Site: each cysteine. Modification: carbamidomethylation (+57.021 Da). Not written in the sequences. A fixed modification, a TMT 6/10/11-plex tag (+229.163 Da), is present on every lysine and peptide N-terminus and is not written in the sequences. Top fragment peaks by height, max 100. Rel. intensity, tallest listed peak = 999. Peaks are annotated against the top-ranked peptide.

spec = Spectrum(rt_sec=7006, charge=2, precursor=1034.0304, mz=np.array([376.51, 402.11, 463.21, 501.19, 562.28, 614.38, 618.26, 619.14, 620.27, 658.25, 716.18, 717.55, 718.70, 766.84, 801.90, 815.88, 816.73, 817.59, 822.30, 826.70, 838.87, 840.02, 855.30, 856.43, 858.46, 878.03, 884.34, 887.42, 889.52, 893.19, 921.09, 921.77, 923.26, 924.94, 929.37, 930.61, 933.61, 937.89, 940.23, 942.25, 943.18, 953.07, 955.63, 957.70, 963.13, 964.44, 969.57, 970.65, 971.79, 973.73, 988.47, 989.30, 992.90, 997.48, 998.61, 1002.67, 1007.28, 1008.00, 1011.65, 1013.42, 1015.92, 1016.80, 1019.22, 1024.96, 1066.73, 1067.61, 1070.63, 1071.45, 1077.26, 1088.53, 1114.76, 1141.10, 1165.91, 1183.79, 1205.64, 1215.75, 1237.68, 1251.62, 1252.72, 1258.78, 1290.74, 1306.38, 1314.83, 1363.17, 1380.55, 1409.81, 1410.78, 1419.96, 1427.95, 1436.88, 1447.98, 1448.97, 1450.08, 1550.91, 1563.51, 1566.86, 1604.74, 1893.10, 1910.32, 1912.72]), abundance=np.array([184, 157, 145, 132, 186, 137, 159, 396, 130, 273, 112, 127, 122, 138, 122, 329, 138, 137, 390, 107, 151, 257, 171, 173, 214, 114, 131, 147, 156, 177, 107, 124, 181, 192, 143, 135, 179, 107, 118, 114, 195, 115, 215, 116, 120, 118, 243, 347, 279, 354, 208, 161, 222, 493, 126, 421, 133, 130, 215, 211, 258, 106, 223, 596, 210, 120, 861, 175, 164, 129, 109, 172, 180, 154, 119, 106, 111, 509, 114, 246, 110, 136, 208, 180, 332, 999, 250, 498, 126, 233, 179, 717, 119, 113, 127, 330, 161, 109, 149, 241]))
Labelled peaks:
mz,ion
1251.62,y11+
1380.55,y12+ +E
1566.86,y13+ +W
501.19,b3+ +TAV
970.65,b7+
1893.10,b15+
1024.96,p-H2O++
1252.72,y11+ isotope
Proposed peptide: TAVWEGPCLIYTNSAR (90%)
Modified residues: only the fixed ones
Formula: C89[13C]4H144N23[15N]O27S
Mass error: +0.2 ppm
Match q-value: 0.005
From protein: Coatomer subunit beta' (PAPYR_10407, A0ABQ9YMM1)
Residues: 709-724
Organism: Paratrimastix pyriformis

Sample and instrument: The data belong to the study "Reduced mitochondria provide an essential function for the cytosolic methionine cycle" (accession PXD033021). The sample derives from Paratrimastix pyriformis. Sample details: material: cells; tmt channels: differential centrifugation subcellular fractions (LOPIT). Proteins were cut into peptides with trypsin. Fragmentation was carried out by CID, with Orbitrap Fusion as the instrument. The fragment scans are low resolution (about ±0.5 m/z).